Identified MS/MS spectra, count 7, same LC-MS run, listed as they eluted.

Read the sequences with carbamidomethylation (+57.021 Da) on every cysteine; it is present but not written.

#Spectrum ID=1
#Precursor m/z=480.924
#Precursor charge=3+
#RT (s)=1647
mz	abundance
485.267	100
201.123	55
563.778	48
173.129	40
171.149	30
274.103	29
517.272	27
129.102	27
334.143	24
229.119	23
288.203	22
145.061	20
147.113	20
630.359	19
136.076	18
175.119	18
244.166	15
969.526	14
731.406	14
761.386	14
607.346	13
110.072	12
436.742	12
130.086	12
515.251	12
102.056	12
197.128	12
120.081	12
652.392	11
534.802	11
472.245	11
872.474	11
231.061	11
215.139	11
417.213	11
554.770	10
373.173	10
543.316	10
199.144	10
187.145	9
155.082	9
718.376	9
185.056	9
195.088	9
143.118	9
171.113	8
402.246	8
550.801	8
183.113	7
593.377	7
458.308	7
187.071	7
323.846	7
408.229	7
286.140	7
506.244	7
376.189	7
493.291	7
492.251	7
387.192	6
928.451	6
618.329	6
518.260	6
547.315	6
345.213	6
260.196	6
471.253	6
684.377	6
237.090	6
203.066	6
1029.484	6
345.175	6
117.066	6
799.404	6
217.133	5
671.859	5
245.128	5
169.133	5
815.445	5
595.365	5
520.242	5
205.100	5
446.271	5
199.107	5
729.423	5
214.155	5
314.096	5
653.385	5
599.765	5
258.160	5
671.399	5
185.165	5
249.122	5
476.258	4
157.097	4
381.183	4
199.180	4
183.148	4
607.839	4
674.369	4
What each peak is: y1 +R (175.119) | y2 +L (288.203) | y4 +AV (458.308) | y5 +H (595.365) | y6 +G (652.392) | y7 +Y (815.445) | y7++ (408.229) | y8 +G (872.474) | y8++ (436.742) | y9 +P (969.526) | y9++ (485.267) | y10++ +V (534.802) | b2 +SG (145.061) | b3 +Q[Deamidated] (274.103) | b4 +V (373.173) | b5 +V (472.245) | a2 (117.066) | a4 (345.175) | int(GQ[Deamidated]V) (286.140) | int(VPGY) (417.213) | imm(H) (110.072) | imm(Y) (136.076)
Matches:
* SGQ[Deamidated]VVPGYGHAVLR (99%)

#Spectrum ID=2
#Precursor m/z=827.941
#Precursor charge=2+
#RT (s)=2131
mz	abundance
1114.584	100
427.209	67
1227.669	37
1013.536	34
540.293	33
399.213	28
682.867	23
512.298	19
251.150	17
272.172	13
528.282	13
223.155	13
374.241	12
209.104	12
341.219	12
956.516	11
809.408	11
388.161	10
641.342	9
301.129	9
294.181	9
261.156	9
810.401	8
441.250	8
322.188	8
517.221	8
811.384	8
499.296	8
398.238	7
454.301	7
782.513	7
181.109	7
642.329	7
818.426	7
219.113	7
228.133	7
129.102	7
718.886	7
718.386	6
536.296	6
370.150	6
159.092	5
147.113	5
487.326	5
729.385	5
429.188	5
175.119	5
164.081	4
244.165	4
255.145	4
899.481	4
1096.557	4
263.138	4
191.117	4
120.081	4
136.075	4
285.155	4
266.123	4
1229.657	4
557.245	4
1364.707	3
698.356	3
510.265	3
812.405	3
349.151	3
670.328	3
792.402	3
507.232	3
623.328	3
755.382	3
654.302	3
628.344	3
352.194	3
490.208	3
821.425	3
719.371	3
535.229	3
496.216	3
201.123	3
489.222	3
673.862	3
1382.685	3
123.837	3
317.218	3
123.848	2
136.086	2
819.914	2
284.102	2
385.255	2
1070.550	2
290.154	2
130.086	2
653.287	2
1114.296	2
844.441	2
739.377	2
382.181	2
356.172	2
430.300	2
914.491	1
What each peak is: y1 +R (175.119) | y2 +P (272.172) | y3 +I (385.255) | y4 +N (499.296) | y5 +E (628.344) | y6 +T (729.385) | y9 +GGL (956.516) | y10 +G (1013.536) | y11 +T (1114.584) | y12 +I (1227.669) | y13++ +H (682.867) | y14++ +A (718.386) | b2 +AF (219.113) | b3 +A (290.154) | b4 +H (427.209) | b5 +I (540.293) | b6 +T (641.342) | b7 +G (698.356) | b8 +G (755.382) | b9 +G (812.405) | y2-NH3 (255.145) | y8-H2O++ (441.250) | y13-H2O++ (673.862) | b6-H2O (623.328) | a2 (191.117) | a4 (399.213) | a5 (512.298) | prec-H2O++ (818.426) | int(AH-CO) (181.109) | int(AH) (209.104) | int(HI-CO) (223.155) | int(NI) (228.133) | int(HI) (251.150) | int(GGGL) (285.155) | int(AHI) (322.188) | int(FAH) (356.172) | imm(F) (120.081) | y14++ isotope (718.886)
Matches:
* AFAHITGGGLTENIPR isolated at M+1 (99%)

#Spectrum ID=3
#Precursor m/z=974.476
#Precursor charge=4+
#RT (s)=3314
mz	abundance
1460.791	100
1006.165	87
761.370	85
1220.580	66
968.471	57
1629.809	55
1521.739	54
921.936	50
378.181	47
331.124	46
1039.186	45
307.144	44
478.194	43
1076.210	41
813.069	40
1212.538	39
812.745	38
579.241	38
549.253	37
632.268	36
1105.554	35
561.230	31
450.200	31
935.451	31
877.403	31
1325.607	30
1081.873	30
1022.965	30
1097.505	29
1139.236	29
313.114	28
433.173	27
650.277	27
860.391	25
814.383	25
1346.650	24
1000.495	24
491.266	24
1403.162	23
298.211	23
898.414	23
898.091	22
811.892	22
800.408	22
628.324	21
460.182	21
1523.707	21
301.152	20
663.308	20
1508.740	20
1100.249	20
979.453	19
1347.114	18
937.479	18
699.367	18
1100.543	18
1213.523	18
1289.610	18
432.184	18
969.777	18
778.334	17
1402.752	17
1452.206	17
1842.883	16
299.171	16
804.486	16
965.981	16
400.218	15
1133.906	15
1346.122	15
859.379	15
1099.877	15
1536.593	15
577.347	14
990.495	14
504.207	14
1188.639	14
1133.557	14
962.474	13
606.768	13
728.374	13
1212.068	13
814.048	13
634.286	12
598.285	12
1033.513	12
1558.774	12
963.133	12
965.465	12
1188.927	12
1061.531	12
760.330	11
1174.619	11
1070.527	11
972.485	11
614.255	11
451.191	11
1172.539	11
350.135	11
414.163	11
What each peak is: y2 +CK (307.144) | y3 +A (378.181) | y4 +I (491.266) | y5 +H (628.324) | y6 +A (699.367) | y7 +T (800.408) | y8 +H (937.479) | y9 +C (1097.505) | y9++ (549.253) | y10 +D (1212.538) | y10++ (606.768) | y11 +L (1325.607) | y11++ (663.308) | y13 +PV (1521.739) | y13++ (761.370) | y14++ +T (811.892) | y16 +GY (1842.883) | y16++ (921.936) | y17++ +N[Deamidated] (979.453) | y18++ +S (1022.965) | y22++ (1220.580) | y22+++ (814.048) | y24++ +NH (1346.122) | y25+++ +L (935.451) | y26++ +V (1452.206) | y26+++ (968.471) | y27++ +I (1508.740) | y27+++ (1006.165) | y28+++ +V (1039.186) | y29+++ +Q (1081.873) | y30+++ +A (1105.554) | y31+++ +T (1139.236) | b4 (331.124) | b5 +F (478.194) | b6 +T (579.241) | b7 +A (650.277) | b8 +Q (778.334) | b9 +V (877.403) | b10 +I (990.495) | y22-NH3++ (1212.068) | b4-H2O (313.114) | b5-H2O (460.182) | b6-H2O (561.230) | b7-H2O (632.268) | b8-H2O (760.330) | b9-NH3 (860.391) | b10-H2O (972.485) | a5 (450.200) | int(AQV) (299.171) | int(TAQ) (301.152) | int(SDF) (350.135) | int(TAQV) (400.218) | int(PGQISN[Deamidated]) (598.285) | y22+++ isotope (814.383)
Matches:
* GASDFTAQVIVLNHPGQISN[Deamidated]GYTPVLDCHTAHIACK isolated at M+2 (90%)

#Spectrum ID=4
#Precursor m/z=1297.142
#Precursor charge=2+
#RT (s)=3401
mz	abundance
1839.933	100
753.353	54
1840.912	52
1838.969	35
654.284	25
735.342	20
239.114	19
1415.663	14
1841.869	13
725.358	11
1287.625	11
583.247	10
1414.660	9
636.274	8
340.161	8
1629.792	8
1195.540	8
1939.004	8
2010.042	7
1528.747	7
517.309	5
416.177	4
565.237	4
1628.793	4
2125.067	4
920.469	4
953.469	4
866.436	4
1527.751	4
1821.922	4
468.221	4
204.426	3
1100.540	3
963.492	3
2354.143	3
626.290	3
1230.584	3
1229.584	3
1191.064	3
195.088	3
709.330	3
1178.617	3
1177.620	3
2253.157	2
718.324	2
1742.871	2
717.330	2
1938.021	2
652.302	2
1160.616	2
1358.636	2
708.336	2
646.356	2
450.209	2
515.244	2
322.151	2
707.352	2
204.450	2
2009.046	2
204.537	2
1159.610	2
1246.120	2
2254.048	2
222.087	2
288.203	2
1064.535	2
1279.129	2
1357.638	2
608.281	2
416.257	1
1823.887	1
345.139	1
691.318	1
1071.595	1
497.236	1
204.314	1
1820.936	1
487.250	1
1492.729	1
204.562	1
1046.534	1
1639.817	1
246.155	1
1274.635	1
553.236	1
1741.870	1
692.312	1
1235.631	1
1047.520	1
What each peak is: y2 +IR (288.203) | y3 +Q (416.257) | y4 +T (517.309) | y5 +E (646.356) | y7 +GY (866.436) | y8 +S (953.469) | y9 +F (1100.540) | y10 +E (1229.584) | y11 +Q[Deamidated] (1358.636) | y12 +G (1415.663) | y12++ (708.336) | y13 +L (1528.747) | y14 +T (1629.792) | y15 +L (1742.871) | y16 +P (1839.933) | y16++ (920.469) | y17 +V (1939.004) | y18 +A (2010.042) | y19 +D (2125.067) | y21 +TQ (2354.143) | y22++ +H (1246.120) | b2 +TH (239.114) | b3 +T (340.161) | b4 +Q (468.221) | b5 +D (583.247) | b6 +A (654.284) | b7 +V (753.353) | b9 +PL (963.492) | b10 +T (1064.535) | b11 +L (1177.620) | b14 +GQ[Deamidated]E (1492.729) | b15 +F (1639.817) | y16-H2O (1821.922) | b3-H2O (322.151) | b4-H2O (450.209) | b5-H2O (565.237) | b6-H2O (636.274) | b7-H2O (735.342) | b10-H2O (1046.534) | b10-NH3 (1047.520) | b11-H2O (1159.610) | b11-NH3 (1160.616) | a6 (626.290) | a7 (725.358) | prec-H2O++ (1287.625) | int(TQD) (345.139) | int(TQDA) (416.177) | b11 isotope (1178.617) | y10 isotope (1230.584)
Matches:
* THTQDAVPLTLGQ[Deamidated]EFSGYETQIR isolated at M+1 (90%)

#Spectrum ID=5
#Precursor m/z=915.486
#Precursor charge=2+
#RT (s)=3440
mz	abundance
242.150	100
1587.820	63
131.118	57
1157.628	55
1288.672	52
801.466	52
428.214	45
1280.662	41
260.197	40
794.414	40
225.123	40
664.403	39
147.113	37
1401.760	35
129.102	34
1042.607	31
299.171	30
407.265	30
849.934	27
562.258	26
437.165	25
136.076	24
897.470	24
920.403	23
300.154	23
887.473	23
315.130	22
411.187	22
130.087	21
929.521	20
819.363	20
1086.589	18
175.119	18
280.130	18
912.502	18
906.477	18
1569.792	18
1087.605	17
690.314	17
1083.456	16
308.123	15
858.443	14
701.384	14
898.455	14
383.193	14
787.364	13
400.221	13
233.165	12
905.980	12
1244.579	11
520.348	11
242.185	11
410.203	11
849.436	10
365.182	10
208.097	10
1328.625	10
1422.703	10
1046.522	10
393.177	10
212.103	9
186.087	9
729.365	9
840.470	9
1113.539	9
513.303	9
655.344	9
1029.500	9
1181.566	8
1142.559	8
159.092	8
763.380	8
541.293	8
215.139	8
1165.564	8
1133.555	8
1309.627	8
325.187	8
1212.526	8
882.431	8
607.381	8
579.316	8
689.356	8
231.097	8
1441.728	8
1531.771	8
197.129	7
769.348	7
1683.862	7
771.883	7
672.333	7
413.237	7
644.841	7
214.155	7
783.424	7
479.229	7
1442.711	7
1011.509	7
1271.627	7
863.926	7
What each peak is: y1 +K (147.113) | y2 +L (260.197) | y3 +F (407.265) | y4 +L (520.348) | y5 +S (607.381) | y6 +G (664.403) | y7 +H (801.466) | y8 +Q (929.521) | y9 +L (1042.607) | y10 +D (1157.628) | y10++ (579.316) | y11 +M (1288.672) | y11++ (644.841) | y12 +L (1401.760) | y12++ (701.384) | y14 +GE (1587.820) | y14++ (794.414) | y15++ +Q (858.443) | b2 +LQ (242.150) | b3 +G (299.171) | b4 +E (428.214) | b5 +L (541.293) | b6 +M (672.333) | b7 +D (787.364) | b10 +LQH (1165.564) | b12 +GS (1309.627) | b13 +L (1422.703) | y1-H2O (129.102) | y1-NH3 (130.087) | y2-H2O (242.185) | y8-NH3 (912.502) | y15-H2O++ (849.436) | y15-NH3++ (849.934) | b2-NH3 (225.123) | b4-H2O (410.203) | b4-NH3 (411.187) | b7-H2O (769.348) | b8-H2O (882.431) | a2 (214.155) | a4 (400.221) | a5 (513.303) | prec-H2O++ (905.980) | prec-NH3++ (906.477) | int(QG) (186.087) | int(GEL) (300.154) | int(QGE) (315.130)
Matches:
* LQGELMDLQHGSLFLK isolated at M+1 (99%)

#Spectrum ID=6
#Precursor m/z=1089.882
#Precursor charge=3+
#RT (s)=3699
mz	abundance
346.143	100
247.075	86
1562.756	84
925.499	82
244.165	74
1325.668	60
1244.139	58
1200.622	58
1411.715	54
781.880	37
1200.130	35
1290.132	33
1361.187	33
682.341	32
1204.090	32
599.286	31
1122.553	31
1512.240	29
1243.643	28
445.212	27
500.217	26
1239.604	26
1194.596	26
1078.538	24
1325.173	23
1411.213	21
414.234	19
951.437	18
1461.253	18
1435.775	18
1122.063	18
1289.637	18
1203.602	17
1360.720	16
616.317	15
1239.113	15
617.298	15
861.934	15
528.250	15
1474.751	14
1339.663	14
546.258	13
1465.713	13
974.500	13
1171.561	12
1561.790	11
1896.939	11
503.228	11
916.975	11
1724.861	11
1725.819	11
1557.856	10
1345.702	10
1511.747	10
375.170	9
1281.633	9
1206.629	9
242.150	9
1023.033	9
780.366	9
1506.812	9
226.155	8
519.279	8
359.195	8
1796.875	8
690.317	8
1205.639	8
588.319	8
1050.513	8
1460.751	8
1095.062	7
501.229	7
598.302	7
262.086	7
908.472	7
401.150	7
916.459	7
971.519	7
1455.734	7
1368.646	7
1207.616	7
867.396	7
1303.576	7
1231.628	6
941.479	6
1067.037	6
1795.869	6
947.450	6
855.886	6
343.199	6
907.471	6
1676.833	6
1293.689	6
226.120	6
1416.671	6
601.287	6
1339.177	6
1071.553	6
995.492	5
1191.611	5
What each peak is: y2 +PK (244.165) | y3 +D (359.195) | y8 (925.499) | y11 +PGD (1194.596) | y16++ (916.975) | y17++ +D (974.500) | y18++ +P (1023.033) | y20++ +GS (1095.062) | y22++ +PL (1200.130) | y23++ +S (1243.643) | y24++ +Y (1325.173) | y26++ +TA (1411.213) | y27++ +V (1460.751) | b2 +DM (247.075) | b3 +V (346.143) | b4 +V (445.212) | b5 +T (546.258) | b6 +A (617.298) | b7 +Y (780.366) | b8 +S (867.396) | b28++ (1511.747) | y2-H2O (226.155) | y8-NH3 (908.472) | y14-H2O (1561.790) | y22-NH3++ (1191.611) | b5-H2O (528.250) | b6-H2O (599.286) | int(PQ) (226.120) | int(QL) (242.150) | int(PQLLDD) (682.341) | y22++ isotope (1200.622) | y23++ isotope (1244.139) | y24++ isotope (1325.668) | y26++ isotope (1411.715) | y27++ isotope (1461.253) | b28++ isotope (1512.240)
Matches:
* DMVVTAYSPLGSPDRPWAKPGDPQLLDDPK isolated at M+2 (99%)

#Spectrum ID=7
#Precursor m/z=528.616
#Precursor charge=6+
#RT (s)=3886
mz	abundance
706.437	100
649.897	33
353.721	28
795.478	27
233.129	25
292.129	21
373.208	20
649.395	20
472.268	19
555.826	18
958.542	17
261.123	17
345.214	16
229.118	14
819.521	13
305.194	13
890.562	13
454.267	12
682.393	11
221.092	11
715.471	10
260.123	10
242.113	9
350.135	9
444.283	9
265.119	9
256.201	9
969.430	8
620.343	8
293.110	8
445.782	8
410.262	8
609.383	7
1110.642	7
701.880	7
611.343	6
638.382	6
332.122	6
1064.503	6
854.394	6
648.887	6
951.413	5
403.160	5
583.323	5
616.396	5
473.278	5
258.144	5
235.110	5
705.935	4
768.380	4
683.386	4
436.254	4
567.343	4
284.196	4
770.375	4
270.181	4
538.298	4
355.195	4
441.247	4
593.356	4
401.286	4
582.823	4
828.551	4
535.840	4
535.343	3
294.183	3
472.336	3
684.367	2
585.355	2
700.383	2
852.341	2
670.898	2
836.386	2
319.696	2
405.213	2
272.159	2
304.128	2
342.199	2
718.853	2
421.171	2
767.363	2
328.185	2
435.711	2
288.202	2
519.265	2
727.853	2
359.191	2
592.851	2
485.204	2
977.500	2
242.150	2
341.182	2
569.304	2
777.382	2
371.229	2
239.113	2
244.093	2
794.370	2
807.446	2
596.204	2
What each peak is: y2 +LR (288.202) | y3 +I (401.286) | y5 +HA (609.383) | y5++ (305.194) | y6 +P (706.437) | y6++ (353.721) | y7 +L (819.521) | y7++ (410.262) | y8 +A (890.562) | y8++ (445.782) | y10 +GY (1110.642) | y10++ (555.826) | y11++ +E (620.343) | y12++ +Y (701.880) | y14+++ +PI (538.298) | y18+++ (684.367) | b3 +TTG (260.123) | b4 +I (373.208) | b5 +V (472.268) | b6 +L (585.355) | b7 +D (700.383) | b15++ (727.853) | b16++ +V (777.382) | y6-NH3++ (345.214) | y11-H2O++ (611.343) | b3-H2O (242.113) | b4-H2O (355.195) | b5-H2O (454.267) | b6-H2O (567.343) | b15-H2O++ (718.853) | b16-H2O++ (768.380) | a5 (444.283) | int(GY) (221.092) | int(LD) (229.118) | int(TH) (239.113) | int(GVT) (258.144) | int(YE-CO) (265.119) | int(GIV) (270.181) | int(TGI) (272.159) | int(GYA) (292.129) | int(YE) (293.110) | int(VLD) (328.185) | int(YEG-H2O) (332.122) | int(YEG) (350.135) | int(TGIV) (371.229) | int(GYAL) (405.213) | int(EGYA) (421.171) | int(VPIY) (473.278)
Matches:
* TTGIVLDSGDGVTHTVPIYEGYALPHAILR isolated at M+1 (99%)

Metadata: The sample was prepared from Psylliodes chrysocephalus. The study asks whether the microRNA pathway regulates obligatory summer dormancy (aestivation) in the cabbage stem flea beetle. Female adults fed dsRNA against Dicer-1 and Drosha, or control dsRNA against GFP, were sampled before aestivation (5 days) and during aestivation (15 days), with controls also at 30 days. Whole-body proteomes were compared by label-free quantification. Conditions of this sample: material: whole body, adult females (pool of 4). Protein digestion was performed with trypsin. Setup: Q Exactive, HCD.